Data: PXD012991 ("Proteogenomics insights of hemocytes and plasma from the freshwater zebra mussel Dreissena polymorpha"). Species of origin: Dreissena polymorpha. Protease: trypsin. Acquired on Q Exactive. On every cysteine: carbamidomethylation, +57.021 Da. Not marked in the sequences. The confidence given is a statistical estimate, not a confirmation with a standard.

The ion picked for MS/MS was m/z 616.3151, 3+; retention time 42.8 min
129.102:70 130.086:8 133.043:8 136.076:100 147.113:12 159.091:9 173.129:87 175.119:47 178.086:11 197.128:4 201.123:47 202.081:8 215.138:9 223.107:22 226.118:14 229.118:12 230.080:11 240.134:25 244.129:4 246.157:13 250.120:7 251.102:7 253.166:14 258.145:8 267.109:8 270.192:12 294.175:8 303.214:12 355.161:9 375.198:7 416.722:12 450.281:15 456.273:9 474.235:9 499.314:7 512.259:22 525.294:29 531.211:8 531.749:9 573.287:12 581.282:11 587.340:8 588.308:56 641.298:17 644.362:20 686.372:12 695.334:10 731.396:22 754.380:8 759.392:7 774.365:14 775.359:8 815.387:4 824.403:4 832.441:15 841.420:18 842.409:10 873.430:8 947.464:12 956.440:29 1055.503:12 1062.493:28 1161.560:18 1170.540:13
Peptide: SLEKDIVDDTSGHFKR [99%]
Modifications: none; Monoisotopic mass: 1845.9221 Da; Precursor mass error: +0.7 ppm; Explained intensity: 38%; Bond coverage: 14 of 15; Precursor neutral mass: 1845.923 Da
Peaks accounted for: [(175.119, "y1"), (303.214, "y2"), (450.281, "y3"), (587.340, "y4"), (294.175, "y4^2+"), (644.362, "y5"), (731.396, "y6"), (832.441, "y7"), (416.722, "y7^2+"), (947.464, "y8"), (474.235, "y8^2+"), (1062.493, "y9"), (531.749, "y9^2+"), (1161.560, "y10"), (581.282, "y10^2+"), (695.334, "y12^2+"), (759.392, "y13^2+"), (201.123, "b2"), (573.287, "b5"), (686.372, "b6"), (815.387, "y14-NH3^2+"), (173.129, "a2")]